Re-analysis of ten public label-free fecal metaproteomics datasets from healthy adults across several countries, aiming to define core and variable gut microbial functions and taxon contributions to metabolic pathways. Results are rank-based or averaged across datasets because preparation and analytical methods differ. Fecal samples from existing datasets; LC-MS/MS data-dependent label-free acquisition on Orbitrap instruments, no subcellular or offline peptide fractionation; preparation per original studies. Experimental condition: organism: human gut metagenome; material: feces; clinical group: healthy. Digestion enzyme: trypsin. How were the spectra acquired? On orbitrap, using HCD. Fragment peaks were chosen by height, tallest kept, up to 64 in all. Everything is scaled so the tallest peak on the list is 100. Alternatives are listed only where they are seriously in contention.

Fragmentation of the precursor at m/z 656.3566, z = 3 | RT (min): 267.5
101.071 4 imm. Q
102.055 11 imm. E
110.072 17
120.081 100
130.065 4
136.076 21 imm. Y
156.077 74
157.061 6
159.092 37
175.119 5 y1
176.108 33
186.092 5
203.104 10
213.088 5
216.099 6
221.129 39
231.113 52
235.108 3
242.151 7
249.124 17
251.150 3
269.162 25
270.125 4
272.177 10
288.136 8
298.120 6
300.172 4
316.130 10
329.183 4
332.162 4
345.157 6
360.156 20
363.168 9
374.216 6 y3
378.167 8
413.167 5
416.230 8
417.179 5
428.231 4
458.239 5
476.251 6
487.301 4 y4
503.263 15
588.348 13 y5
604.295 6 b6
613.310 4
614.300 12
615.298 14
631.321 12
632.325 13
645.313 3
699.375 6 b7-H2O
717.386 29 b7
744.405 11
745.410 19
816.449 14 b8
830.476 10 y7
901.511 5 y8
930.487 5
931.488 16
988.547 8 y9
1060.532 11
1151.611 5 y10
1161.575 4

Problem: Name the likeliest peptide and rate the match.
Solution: KSTAESIVYSALETLAQR 99%